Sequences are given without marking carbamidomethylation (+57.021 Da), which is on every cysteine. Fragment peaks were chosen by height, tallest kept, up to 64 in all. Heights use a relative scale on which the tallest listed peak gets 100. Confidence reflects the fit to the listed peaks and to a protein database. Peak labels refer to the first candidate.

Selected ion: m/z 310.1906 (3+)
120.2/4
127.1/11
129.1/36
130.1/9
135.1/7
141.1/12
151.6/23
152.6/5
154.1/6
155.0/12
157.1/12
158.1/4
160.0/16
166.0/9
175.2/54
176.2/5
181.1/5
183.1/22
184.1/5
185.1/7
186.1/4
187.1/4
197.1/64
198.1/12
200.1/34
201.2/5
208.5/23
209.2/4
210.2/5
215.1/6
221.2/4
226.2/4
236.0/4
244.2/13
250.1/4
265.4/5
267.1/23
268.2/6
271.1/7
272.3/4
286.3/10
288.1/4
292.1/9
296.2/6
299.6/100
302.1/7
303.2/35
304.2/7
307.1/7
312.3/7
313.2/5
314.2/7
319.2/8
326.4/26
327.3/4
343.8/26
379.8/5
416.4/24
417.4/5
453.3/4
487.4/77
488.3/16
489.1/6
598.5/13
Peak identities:
mz,ion
175.2,y1 +R
303.2,y2 +K
416.4,y3 +I
487.4,y4 +A
244.2,y4²⁺
343.8,y6²⁺ +AQ
314.2,b3 +ELA
157.1,y1-H2O
215.1,a2
286.3,a3 or y2-NH3
417.4,y3 13C
488.3,y4 13C
Candidate: ELAQAIKR
Match probability: 0.99
Modifications: none; Molecular formula: C40H73N13O12; Mass error: -0.2 ppm; Taxon: Methylorubrum extorquens; Order taken from the database: E1-L2

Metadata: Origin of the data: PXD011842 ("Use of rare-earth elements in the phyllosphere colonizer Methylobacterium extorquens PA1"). This one is from Methylorubrum extorquens PA1. Conditions of this sample: strain: PA1; material: bacterial cells. Digest: trypsin. For these measurements the instrument was Orbitrap Fusion and fragmentation was done by HCD. Fragment masses are of low resolution, good to about 0.5 m/z.